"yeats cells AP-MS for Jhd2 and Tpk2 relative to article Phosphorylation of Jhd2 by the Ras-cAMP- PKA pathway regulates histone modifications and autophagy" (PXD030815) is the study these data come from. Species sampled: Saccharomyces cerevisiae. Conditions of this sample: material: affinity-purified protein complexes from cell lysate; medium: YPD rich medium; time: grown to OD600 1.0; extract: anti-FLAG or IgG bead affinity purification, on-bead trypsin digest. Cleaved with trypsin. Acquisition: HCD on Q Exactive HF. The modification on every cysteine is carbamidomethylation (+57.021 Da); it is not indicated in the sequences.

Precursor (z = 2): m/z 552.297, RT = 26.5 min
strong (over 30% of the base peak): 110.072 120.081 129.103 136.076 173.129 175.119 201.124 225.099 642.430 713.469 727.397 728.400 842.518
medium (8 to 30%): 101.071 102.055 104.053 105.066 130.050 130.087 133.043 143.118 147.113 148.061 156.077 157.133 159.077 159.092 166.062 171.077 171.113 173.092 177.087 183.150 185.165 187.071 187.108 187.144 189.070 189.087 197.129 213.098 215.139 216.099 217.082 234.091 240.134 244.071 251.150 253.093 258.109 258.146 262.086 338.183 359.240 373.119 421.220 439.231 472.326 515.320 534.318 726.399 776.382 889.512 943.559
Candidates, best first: {"CTEAGLLALR": "99%"}
Modified residues: only the fixed ones; Calculated monoisotopic mass: 1102.5805 Da; Matched intensity: 20%; Protein: 26S proteasome regulatory subunit 4 homolog (RPT2, P40327); Protein positions: 396-405; Order not shown by the fragments: G5-L6, A8-L9
Assigned peaks: 713.469 (y_7) | 842.518 (y_8) | 642.430 (y_6) | 175.119 (y_1) | 102.055 (E immonium) | 234.091 (a_2) | 133.043 (a_1) | 472.326 (y_4) | 359.240 (y_3) | 373.119 (b_3-H2O) | 262.086 (b_2) | 943.559 (y_9)